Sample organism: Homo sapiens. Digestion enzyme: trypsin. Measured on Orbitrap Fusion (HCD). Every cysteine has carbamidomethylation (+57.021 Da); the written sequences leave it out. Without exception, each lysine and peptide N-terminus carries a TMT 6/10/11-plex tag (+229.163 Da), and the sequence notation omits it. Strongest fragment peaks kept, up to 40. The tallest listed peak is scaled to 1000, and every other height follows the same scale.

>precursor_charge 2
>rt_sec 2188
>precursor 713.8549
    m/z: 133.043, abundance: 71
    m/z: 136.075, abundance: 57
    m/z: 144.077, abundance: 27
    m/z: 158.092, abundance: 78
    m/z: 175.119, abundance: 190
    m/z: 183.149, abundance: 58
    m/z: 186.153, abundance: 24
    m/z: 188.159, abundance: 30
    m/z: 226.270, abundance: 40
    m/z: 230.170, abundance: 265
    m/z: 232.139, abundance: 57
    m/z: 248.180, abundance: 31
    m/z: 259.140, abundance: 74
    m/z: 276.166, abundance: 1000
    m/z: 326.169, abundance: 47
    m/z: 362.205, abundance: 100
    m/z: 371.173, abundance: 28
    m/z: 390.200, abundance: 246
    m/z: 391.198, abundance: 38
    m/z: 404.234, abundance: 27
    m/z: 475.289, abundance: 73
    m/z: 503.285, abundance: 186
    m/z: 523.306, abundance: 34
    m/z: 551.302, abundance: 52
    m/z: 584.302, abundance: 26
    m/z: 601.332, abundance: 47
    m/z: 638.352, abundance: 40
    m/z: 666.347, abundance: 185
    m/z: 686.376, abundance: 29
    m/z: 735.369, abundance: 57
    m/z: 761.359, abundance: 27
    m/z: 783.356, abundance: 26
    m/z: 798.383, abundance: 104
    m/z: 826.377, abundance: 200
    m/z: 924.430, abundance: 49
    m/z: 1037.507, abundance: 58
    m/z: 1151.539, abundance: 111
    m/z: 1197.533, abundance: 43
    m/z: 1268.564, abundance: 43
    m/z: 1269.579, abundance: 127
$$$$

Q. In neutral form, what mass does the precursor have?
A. The expression (m/z − 1.00728) × 2 evaluates to 1425.695 Da.

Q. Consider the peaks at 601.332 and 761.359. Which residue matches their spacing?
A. Observed difference: 160.027. Matching residue: cysteine (C) with carbamidomethylation. Residue mass: 160.031.

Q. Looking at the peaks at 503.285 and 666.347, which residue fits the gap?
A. A gap of 163.062 fits tyrosine (Y), residue mass 163.063.

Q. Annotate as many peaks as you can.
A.
| m/z | ion |
|---|---|
| 175.119 | y1 |
| 276.166 | y2 |
| 601.332 | y5 |
| 761.359 | y6 |
| 924.430 | y7 |
| 1037.507 | y8 |
| 390.200 | b1 |
| 503.285 | b2 |
| 666.347 | b3 |
| 826.377 | b4 |
| 1151.539 | b7 |
| 158.092 | y1-NH3 |
| 259.140 | y2-NH3 |
| 584.302 | y5-NH3 |
| 362.205 | a1 |
| 475.289 | a2 |
| 638.352 | a3 |
| 798.383 | a4 |
| 326.169 | int. PID |
| 371.173 | int. CPI |
| 133.043 | immonium C(cam) |
| 136.075 | immonium Y |
| 230.170 | tag ion |

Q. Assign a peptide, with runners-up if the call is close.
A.
1) CIYCPIDTR (confidence 99%)